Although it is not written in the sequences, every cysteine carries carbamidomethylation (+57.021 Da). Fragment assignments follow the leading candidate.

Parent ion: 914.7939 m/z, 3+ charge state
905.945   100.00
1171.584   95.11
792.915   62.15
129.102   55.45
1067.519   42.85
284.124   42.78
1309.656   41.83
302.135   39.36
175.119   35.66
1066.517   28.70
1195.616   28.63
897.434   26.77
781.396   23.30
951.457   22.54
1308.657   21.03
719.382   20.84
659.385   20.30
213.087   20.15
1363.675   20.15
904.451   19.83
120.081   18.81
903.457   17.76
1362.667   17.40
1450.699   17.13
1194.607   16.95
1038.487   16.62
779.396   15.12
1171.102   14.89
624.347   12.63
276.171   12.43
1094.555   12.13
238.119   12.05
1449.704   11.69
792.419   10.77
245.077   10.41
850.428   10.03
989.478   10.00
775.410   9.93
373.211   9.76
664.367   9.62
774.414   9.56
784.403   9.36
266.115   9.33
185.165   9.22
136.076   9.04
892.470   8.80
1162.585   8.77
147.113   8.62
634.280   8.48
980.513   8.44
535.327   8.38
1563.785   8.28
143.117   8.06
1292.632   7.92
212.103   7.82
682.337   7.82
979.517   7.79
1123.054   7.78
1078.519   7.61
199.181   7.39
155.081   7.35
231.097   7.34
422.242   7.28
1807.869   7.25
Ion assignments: y_1 +R (175.119); y_5 (624.347); y_8 +PDD (951.457); y_9 +S (1038.487); y_12 +PN[Deamidated]L (1363.675); y_12++ (682.337); y_13 +S (1450.699); y_14 +I (1563.785); y_16 +ED (1807.869); y_18++ +GI (989.478); y_20++ +PL (1094.555); y_21++ +G (1123.054); y_22++ +P (1171.584); b_2 +ET (231.097); b_3 +A (302.135); y_22-H2O++ (1162.585); b_2-H2O (213.087); b_3-H2O (284.124); int PGPLG (422.242); int PGPLGI (535.327); F immonium (120.081)
Sequences that fit:
1. ETAVPGPLGIEDISPN[Deamidated]LSPDDKSFSR - 85%
Modified residues: deamidation on N16
Formula: C119H188N30O44
Monoisotopic mass: 2741.3396 Da
Mass error: +7.4 ppm
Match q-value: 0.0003
From protein: TP53-binding protein 1 (TP53BP1, Q12888)
Protein's organism: Homo sapiens
Precursor neutral mass: 2741.360 Da

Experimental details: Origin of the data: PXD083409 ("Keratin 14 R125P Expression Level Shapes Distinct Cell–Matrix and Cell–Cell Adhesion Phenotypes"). Species sampled: Homo sapiens. Sample conditions: material: integrin adhesion complexes from keratinocytes; time: 72 h culture; extract: DTBP-crosslinked integrin adhesion complex isolation, in-gel trypsin digestion. The digestion used trypsin. Measured on Q Exactive HF.